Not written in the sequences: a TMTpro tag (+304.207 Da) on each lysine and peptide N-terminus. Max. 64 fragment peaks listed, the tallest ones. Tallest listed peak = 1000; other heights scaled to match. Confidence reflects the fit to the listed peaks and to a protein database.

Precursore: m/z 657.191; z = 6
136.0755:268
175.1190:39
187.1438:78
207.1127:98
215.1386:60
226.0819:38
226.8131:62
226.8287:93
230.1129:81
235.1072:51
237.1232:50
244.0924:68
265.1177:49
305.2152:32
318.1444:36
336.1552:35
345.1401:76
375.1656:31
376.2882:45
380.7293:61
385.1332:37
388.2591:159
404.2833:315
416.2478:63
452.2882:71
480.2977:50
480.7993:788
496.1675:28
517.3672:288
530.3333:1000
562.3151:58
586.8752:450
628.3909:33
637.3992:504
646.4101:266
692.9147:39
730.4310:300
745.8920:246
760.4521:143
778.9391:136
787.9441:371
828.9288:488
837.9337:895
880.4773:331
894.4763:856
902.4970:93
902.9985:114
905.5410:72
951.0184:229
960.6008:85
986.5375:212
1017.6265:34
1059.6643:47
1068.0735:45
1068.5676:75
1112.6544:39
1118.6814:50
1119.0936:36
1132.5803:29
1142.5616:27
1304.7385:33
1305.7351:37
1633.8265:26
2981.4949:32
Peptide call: VLENAEGDRTTPSIIAYTQDGETLVGQPAKR
How sure: near certain
Modified residues: only the fixed ones
Molecular formula: C158[13C]14H283N43[15N]4O57
Calculated mass: 3937.1042 Da
Stretches of unproven order: A5-D8, R9-T11, P12-S13, T18-Q19, G21-E22, P28-K30
Peak labels: 136.0755 immonium Y, 175.1190 y1, 187.1438 int(TL-CO), 207.1127 int(AY-CO), 215.1386 int(TL), 226.0819 int(EN-H2O), 230.1129 int(TQ), 235.1072 int(AY), 237.1232 int(YT-CO), 244.0924 int(EN), 265.1177 int(YT), 305.2152 cleaved tag, 318.1444 int(AYT-H2O), 336.1552 int(AYT), 345.1401 int(TQD), 376.2882 a1, 388.2591 y4++, 404.2833 b1, 452.2882 y5++, 480.7993 y6++, 517.3672 b2, 530.3333 y7++, 586.8752 y8++, 637.3992 y9++, 646.4101 b3, 692.9147 y10-H2O++, 730.4310 y11++, 745.8920 b11++, 760.4521 b4, 778.9391 y12-H2O++, 787.9441 y12++, 828.9288 b13-H2O++, 837.9337 b13++, 894.4763 b14++, 902.4970 y14++, 902.9985 y14++ 13C, 951.0184 b15++, 986.5375 b16++, 1059.6643 y7, 1068.0735 b17++, 1068.5676 b17++ 13C, 1132.5803 b8

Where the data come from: Proteolysis: trypsin. The instrument in this experiment was Orbitrap Fusion Lumos.